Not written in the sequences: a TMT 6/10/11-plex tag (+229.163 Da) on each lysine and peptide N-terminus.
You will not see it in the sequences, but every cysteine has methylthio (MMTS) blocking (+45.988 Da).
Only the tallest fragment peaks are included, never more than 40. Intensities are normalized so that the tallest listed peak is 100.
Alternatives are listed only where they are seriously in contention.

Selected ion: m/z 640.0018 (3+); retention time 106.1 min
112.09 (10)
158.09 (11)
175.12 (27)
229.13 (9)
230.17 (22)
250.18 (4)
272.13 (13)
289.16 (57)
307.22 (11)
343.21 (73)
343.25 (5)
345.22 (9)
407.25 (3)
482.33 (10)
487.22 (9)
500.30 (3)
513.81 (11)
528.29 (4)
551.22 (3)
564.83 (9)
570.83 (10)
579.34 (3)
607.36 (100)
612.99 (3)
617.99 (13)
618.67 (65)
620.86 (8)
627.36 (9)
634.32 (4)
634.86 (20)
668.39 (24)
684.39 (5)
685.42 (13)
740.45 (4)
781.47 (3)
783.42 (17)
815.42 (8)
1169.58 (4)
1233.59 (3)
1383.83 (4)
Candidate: IRADIVENQVM[Oxidation]DNR
Match confidence: very high
PTMs: oxidation on M11
Elemental formula: C76[13C]4H137N24[15N]O27S
Calculated monoisotopic mass: 1916.9941 Da
Error: -5.5 ppm
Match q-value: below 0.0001
Labelled peaks:
175.12 → y1+
289.16 → y2+
551.22 → y4+
1233.59 → y10+
343.25 → b1+
250.18 → b2++
685.42 → b4+
343.21 → b4++
513.81 → b7++
570.83 → b8++
634.86 → b9++
684.39 → b10++
815.42 → b12++
158.09 → y1-NH3+
272.13 → y2-NH3+
487.22 → y4-CH4SO+
1169.58 → y10-CH4SO+
482.33 → b2-NH3+
668.39 → b4-NH3+
781.47 → b5-NH3+
618.67 → p-CH4SO+++
634.32 → p-NH3+++
112.09 → imm. R-NH3
230.17 → tag ion

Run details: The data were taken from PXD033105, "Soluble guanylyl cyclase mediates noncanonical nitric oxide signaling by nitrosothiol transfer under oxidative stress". Species in the dataset: Mus musculus and Rattus norvegicus. Digest: trypsin. Data were collected on Q Exactive HF.